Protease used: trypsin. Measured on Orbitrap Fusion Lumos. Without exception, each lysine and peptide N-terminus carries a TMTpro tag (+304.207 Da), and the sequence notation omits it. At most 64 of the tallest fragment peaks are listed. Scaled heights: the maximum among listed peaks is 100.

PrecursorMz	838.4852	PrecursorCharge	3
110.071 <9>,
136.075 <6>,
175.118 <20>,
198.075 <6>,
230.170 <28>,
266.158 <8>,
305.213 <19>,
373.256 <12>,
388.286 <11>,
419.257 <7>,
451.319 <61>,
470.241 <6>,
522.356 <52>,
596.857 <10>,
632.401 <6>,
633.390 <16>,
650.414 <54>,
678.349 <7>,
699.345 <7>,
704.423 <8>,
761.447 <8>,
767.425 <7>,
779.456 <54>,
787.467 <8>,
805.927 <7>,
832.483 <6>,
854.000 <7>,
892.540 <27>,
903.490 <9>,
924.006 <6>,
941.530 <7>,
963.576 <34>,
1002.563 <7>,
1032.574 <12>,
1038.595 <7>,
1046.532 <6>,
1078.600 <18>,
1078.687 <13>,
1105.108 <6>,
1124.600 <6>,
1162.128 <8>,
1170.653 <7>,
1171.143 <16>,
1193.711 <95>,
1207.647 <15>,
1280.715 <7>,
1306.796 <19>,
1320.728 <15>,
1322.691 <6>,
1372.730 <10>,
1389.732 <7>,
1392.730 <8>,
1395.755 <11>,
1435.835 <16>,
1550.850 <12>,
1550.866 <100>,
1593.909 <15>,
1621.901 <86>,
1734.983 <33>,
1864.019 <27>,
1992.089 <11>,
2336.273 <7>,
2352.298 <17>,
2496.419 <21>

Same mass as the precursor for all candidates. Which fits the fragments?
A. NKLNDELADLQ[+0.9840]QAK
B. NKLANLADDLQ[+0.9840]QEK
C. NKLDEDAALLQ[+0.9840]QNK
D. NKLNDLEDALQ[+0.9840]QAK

The peptide is NKLNDLEDALQ[+0.9840]QAK (D). Matched b and y ions stand at 15 for A, 2 for B, 2 for C and 19 for D.

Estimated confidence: 99%
Interpreted peaks: 1550.866 [b8]; 1193.711 [b5]; 1621.901 [b9]; 451.319 [y1]; 779.456 [y4]; 650.414 [y3]; 522.356 [y2]; 963.576 [y6]; 1734.983 [b10]; 892.540 [y5]; 1864.019 [b11]; 305.213 [whole tag]; 1306.796 [b6]; 1078.600 [y7]; 1435.835 [b7]; 633.390 [y3-NH3]; 1320.728 [y9]; 1593.909 [a9]; 1207.647 [y8]; 1078.687 [b4]; 1992.089 [b12]; 761.447 [y4-H2O]; 419.257 [b1]; 767.425 [b8-NH3²⁺]; 632.401 [y3-H2O]; 924.006 [b11-NH3²⁺]; 832.483 [precursor-H2O³⁺]